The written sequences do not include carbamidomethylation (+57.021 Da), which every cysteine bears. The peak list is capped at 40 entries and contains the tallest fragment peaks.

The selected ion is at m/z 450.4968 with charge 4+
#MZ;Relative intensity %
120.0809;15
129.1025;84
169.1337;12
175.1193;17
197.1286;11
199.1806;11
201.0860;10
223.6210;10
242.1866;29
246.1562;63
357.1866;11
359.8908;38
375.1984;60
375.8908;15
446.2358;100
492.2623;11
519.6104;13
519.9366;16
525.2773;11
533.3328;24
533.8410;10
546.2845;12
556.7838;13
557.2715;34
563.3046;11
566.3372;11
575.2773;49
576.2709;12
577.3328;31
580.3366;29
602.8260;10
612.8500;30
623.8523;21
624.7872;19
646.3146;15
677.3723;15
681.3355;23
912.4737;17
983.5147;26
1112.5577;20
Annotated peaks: 175.1193 (y(1)) | 246.1562 (y(2)) | 375.1984 (y(3)) | 446.2358 (y(4)) | 223.6210 (y(4)(2+)) | 575.2773 (y(5)) | 646.3146 (y(6)) | 624.7872 (y(10)(2+)) | 681.3355 (y(11)(2+)) | 519.9366 (y(13)(3+)) | 242.1866 (b(2)) | 577.3328 (b(9)(2+)) | 612.8500 (b(10)(2+)) | 677.3723 (b(11)(2+)) | 357.1866 (y(3)-18) | 557.2715 (y(5)-18) | 169.1337 (PV-28 internal) | 197.1286 (PV internal) | 201.0860 (AE internal)
Candidate sequences:
* IKPVLERWMAEAEAR	0.99
Modified residues: none
Elemental formula: C80H131N23O22S
Theoretical neutral mass: 1797.9560 Da
Precursor mass error: +1.2 ppm
Intensity explained: 57%
Backbone bonds with an ion: 9 of 14
Neutral mass: 1797.958 Da
Order not shown by the fragments: I1-K2, P3-V4, E6-M9

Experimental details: Recorded for this sample: run type: standard. Fragmentation mode: HCD. Origin: chemical peptide synthesis.